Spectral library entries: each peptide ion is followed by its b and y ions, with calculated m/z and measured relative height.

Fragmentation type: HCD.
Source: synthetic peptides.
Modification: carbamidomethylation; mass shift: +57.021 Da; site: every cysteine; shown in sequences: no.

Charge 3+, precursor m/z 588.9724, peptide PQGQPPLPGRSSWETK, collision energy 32
MZ=147.113 ab=280 ann=y1
MZ=226.119 ab=397 ann=b2
MZ=248.160 ab=282 ann=y2
MZ=283.140 ab=134 ann=b3
MZ=411.199 ab=296 ann=b4
MZ=508.251 ab=87 ann=b5
MZ=524.265 ab=87 ann=y9²⁺
MZ=563.282 ab=33 ann=y4
MZ=605.304 ab=34 ann=b6
MZ=629.333 ab=160 ann=y11²⁺
MZ=650.314 ab=39 ann=y5
MZ=677.859 ab=999 ann=y12²⁺
MZ=718.388 ab=29 ann=b7
MZ=737.346 ab=44 ann=y6
MZ=759.378 ab=88 ann=b14²⁺
MZ=770.399 ab=272 ann=y14²⁺
MZ=834.429 ab=132 ann=y15²⁺
MZ=1047.522 ab=142 ann=y9
MZ=1354.711 ab=62 ann=y12

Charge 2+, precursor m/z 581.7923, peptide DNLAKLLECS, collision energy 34
MZ=106.050 ab=136 ann=y1
MZ=230.077 ab=999 ann=b2
MZ=266.081 ab=628 ann=y2
MZ=343.161 ab=298 ann=b3
MZ=384.734 ab=3 ann=b7²⁺
MZ=395.123 ab=60 ann=y3
MZ=414.198 ab=144 ann=b4
MZ=449.256 ab=9 ann=b8²⁺
MZ=508.207 ab=27 ann=y4
MZ=542.293 ab=30 ann=b5
MZ=621.291 ab=23 ann=y5
MZ=655.377 ab=110 ann=b6
MZ=749.386 ab=113 ann=y6
MZ=768.461 ab=70 ann=b7
MZ=820.423 ab=204 ann=y7
MZ=897.504 ab=75 ann=b8
MZ=933.507 ab=65 ann=y8
MZ=1057.535 ab=4 ann=b9

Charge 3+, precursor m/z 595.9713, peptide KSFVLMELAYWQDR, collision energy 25
MZ=175.119 ab=38 ann=y1
MZ=290.146 ab=81 ann=y2
MZ=302.646 ab=90 ann=y4²⁺
MZ=353.701 ab=7 ann=b6²⁺
MZ=384.177 ab=333 ann=y5²⁺
MZ=418.204 ab=383 ann=y3
MZ=419.696 ab=68 ann=y6²⁺
MZ=462.271 ab=66 ann=b4
MZ=474.765 ab=97 ann=b8²⁺
MZ=476.238 ab=30 ann=y7²⁺
MZ=510.283 ab=54 ann=b9²⁺
MZ=575.355 ab=163 ann=b5
MZ=604.284 ab=964 ann=y4
MZ=606.279 ab=30 ann=y9²⁺
MZ=684.855 ab=10 ann=b11²⁺
MZ=706.396 ab=169 ann=b6
MZ=767.347 ab=999 ann=y5
MZ=835.438 ab=732 ann=b7
MZ=838.384 ab=583 ann=y6
MZ=948.522 ab=420 ann=b8
MZ=951.468 ab=121 ann=y7
MZ=1019.559 ab=483 ann=b9
MZ=1080.511 ab=54 ann=y8
MZ=1182.623 ab=122 ann=b10

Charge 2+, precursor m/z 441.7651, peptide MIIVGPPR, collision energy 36
MZ=175.119 ab=90 ann=y1
MZ=245.132 ab=532 ann=b2
MZ=272.172 ab=55 ann=y2
MZ=358.216 ab=61 ann=b3
MZ=369.224 ab=174 ann=y3
MZ=426.246 ab=910 ann=y4
MZ=525.314 ab=820 ann=y5
MZ=638.398 ab=999 ann=y6
MZ=751.482 ab=103 ann=y7

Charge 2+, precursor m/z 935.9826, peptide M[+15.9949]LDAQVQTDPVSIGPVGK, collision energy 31
MZ=147.113 ab=56 ann=y1
MZ=204.134 ab=205 ann=y2
MZ=261.127 ab=440 ann=b2
MZ=376.154 ab=490 ann=b3
MZ=400.255 ab=291 ann=y4
MZ=447.191 ab=311 ann=b4
MZ=457.277 ab=999 ann=y5
MZ=570.361 ab=205 ann=y6
MZ=575.249 ab=289 ann=b5
MZ=657.393 ab=432 ann=y7
MZ=674.318 ab=188 ann=b6
MZ=756.461 ab=25 ann=y8
MZ=802.376 ab=56 ann=b7
MZ=853.514 ab=883 ann=y9
MZ=903.424 ab=29 ann=b8
MZ=968.541 ab=214 ann=y10
MZ=1018.451 ab=34 ann=b9
MZ=1069.589 ab=321 ann=y11
MZ=1197.647 ab=342 ann=y12
MZ=1296.716 ab=305 ann=y13
MZ=1424.774 ab=78 ann=y14
MZ=1495.812 ab=60 ann=y15
MZ=1610.838 ab=67 ann=y16

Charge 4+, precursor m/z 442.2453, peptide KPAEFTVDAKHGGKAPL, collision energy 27
MZ=132.102 ab=13 ann=y1
MZ=213.621 ab=8 ann=b4²⁺
MZ=226.155 ab=36 ann=b2
MZ=229.155 ab=478 ann=y2
MZ=271.668 ab=6 ann=y6²⁺
MZ=287.155 ab=4 ann=b5²⁺
MZ=293.512 ab=50 ann=y9³⁺
MZ=297.192 ab=31 ann=b3
MZ=300.192 ab=75 ann=y3
MZ=331.854 ab=51 ann=y10³⁺
MZ=337.679 ab=49 ann=b6²⁺
MZ=340.198 ab=126 ann=y7²⁺
MZ=363.198 ab=11 ann=b10³⁺
MZ=364.877 ab=112 ann=y11³⁺
MZ=398.559 ab=45 ann=y12³⁺
MZ=404.245 ab=45 ann=y8²⁺
MZ=408.884 ab=3 ann=b11³⁺
MZ=426.235 ab=276 ann=b4
MZ=439.764 ab=194 ann=y9²⁺
MZ=447.582 ab=19 ann=y13³⁺
MZ=485.308 ab=12 ann=y5
MZ=497.277 ab=999 ann=y10²⁺
MZ=513.276 ab=7 ann=b15³⁺
MZ=514.275 ab=6 ann=y15³⁺
MZ=542.330 ab=79 ann=y6
MZ=545.626 ab=11 ann=b16³⁺
MZ=546.626 ab=144 ann=y16³⁺
MZ=546.812 ab=599 ann=y11²⁺
MZ=573.303 ab=360 ann=b5
MZ=597.336 ab=209 ann=y12²⁺
MZ=669.844 ab=7 ann=b13²⁺
MZ=670.870 ab=34 ann=y13²⁺
MZ=674.351 ab=265 ann=b6
MZ=679.389 ab=125 ann=y7
MZ=735.391 ab=20 ann=y14²⁺
MZ=770.910 ab=14 ann=y15²⁺
MZ=773.419 ab=10 ann=b7
MZ=807.484 ab=10 ann=y8
MZ=878.521 ab=7 ann=y9
MZ=888.446 ab=7 ann=b8
MZ=993.548 ab=12 ann=y10

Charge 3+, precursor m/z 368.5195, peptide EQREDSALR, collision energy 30
MZ=175.119 ab=659 ann=y1
MZ=180.124 ab=24 ann=y3²⁺
MZ=288.203 ab=999 ann=y2
MZ=359.240 ab=508 ann=y3
MZ=414.210 ab=16 ann=b3
MZ=423.725 ab=158 ann=y7²⁺
MZ=446.272 ab=523 ann=y4
MZ=487.754 ab=140 ann=y8²⁺
MZ=561.299 ab=118 ann=y5
MZ=658.279 ab=19 ann=b5
MZ=690.342 ab=23 ann=y6

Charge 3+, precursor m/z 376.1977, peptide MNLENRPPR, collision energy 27
MZ=175.119 ab=36 ann=y1
MZ=246.091 ab=48 ann=b2
MZ=263.166 ab=11 ann=y4²⁺
MZ=272.172 ab=9 ann=y2
MZ=320.188 ab=190 ann=y5²⁺
MZ=359.175 ab=5 ann=b3
MZ=369.224 ab=87 ann=y3
MZ=384.709 ab=130 ann=y6²⁺
MZ=441.251 ab=421 ann=y7²⁺
MZ=498.273 ab=999 ann=y8²⁺
MZ=768.411 ab=6 ann=y6

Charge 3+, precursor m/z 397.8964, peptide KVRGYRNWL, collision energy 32
MZ=132.102 ab=148 ann=y1
MZ=318.181 ab=16 ann=y2
MZ=380.732 ab=48 ann=b6²⁺
MZ=437.754 ab=127 ann=b7²⁺
MZ=482.759 ab=101 ann=y7²⁺
MZ=530.794 ab=19 ann=b8²⁺
MZ=532.293 ab=999 ann=y8²⁺
MZ=588.325 ab=18 ann=y4
MZ=604.357 ab=19 ann=b5
MZ=751.389 ab=11 ann=y5
MZ=808.410 ab=76 ann=y6